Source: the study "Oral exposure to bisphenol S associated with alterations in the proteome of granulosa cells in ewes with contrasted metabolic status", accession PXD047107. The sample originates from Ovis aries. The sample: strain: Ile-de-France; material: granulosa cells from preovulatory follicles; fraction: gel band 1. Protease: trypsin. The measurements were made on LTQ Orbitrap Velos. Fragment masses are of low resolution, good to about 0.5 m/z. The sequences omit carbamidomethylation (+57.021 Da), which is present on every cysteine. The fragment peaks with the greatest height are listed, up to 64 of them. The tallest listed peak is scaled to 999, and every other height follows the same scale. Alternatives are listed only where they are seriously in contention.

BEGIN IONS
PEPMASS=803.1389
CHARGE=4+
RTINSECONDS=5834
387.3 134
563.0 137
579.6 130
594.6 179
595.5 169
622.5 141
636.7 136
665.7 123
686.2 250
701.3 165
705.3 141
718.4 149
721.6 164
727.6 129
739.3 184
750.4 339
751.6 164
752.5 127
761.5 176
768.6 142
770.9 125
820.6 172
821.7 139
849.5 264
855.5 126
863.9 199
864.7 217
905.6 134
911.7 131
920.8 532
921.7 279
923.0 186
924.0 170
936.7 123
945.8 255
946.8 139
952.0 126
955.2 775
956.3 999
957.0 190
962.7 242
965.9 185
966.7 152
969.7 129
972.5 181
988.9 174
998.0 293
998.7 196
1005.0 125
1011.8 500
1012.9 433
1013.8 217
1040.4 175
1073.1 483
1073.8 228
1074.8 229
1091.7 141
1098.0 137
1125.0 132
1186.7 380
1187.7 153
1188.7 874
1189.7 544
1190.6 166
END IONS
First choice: unassigned
Observed mass: 3208.526 Da